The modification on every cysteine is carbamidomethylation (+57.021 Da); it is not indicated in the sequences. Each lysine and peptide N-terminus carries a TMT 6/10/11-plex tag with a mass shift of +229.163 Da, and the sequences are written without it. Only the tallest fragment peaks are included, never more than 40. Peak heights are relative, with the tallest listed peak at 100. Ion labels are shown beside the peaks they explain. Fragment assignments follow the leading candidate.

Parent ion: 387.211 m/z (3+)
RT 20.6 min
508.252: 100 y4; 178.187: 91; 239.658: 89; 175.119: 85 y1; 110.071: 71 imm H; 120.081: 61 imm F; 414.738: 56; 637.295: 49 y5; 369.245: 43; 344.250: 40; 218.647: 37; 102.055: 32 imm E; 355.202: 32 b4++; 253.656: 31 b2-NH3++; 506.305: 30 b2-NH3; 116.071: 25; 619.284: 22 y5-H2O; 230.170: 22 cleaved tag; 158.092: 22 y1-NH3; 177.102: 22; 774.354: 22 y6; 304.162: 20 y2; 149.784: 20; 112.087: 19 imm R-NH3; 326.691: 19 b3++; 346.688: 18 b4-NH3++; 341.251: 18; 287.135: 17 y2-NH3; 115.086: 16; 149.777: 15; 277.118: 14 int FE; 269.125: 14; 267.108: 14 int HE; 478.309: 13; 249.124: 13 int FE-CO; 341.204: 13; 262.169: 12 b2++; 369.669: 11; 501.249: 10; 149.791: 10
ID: RHEGFER
How sure: 99%
Modified residues: only the fixed ones
Molecular formula: C47[13C]4H79N16[15N]O14
Calculated monoisotopic mass: 1158.6097 Da
Share of listed intensity explained: 57%
Bond coverage: 6 of 6
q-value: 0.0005
Protein match: Spectrin alpha chain, erythrocytic 1 (SPTA1, P02549)
Position in protein: 1224-1230
Species: Homo sapiens
Order taken from the database: none

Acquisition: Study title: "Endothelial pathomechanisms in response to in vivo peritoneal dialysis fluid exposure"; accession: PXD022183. Sample species: Homo sapiens. The protease used was trypsin. Acquired on Q Exactive with HCD.